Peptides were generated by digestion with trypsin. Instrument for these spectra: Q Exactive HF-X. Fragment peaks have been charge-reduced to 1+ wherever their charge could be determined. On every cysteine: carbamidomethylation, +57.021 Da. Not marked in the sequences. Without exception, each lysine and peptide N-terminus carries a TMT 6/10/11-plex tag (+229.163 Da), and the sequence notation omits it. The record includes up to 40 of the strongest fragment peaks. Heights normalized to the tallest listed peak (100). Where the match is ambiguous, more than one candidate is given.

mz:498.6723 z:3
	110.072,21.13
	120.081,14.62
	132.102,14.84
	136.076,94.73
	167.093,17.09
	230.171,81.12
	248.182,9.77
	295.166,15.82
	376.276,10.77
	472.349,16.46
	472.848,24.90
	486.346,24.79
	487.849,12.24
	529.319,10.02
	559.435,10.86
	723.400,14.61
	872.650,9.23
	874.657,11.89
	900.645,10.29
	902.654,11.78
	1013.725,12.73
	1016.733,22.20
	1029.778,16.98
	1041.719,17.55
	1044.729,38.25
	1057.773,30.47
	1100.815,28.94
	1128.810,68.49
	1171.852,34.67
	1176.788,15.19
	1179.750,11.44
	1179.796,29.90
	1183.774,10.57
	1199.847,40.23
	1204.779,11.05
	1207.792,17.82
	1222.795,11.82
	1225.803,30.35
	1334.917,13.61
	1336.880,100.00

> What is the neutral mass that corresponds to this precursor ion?
1492.995 Da, calculated as (m/z − 1.00728) × 3.

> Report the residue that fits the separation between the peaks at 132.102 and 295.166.
Spacing 163.064 -> tyrosine (Y), residue mass 163.063.

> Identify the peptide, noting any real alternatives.
1. KKLAAYI (prob. 98%)

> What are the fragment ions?
132.102 -> y1, 295.166 -> y2, 472.848 -> b2 2+, 1057.773 -> b3, 1128.810 -> b4, 1199.847 -> b5, 559.435 -> a1, 1029.778 -> a3, 1100.815 -> a4, 1171.852 -> a5, 136.076 -> immonium Y, 230.171 -> intact tag

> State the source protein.
Pachytene checkpoint protein 2 homolog (TRIP13, Q15645), residues 426 to 432.